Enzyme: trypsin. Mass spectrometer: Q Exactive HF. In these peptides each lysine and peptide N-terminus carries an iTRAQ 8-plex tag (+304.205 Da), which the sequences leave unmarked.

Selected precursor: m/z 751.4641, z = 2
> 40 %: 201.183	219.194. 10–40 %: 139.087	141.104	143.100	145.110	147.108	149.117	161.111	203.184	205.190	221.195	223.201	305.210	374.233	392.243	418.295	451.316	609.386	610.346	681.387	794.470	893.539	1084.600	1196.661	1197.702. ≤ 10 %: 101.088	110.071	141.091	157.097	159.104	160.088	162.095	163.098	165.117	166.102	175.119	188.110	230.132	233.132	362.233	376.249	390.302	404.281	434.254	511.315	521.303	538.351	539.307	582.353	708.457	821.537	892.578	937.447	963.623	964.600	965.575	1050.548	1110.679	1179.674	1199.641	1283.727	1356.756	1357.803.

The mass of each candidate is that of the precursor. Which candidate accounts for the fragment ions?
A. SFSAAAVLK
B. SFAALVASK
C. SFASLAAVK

The answer is B. The b and y ion matches total 5 for A, 14 for B and 7 for C.

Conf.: 0.99
Peak assignments:
305.210 tag ion
392.243 b1
451.316 y1
511.315 a2
521.303 b2-H2O
538.351 y2
539.307 b2
582.353 a3
609.386 y3
610.346 b3
681.387 b4
708.457 y4
794.470 b5
821.537 y5
892.578 y6
893.539 b6
963.623 y7
1110.679 y8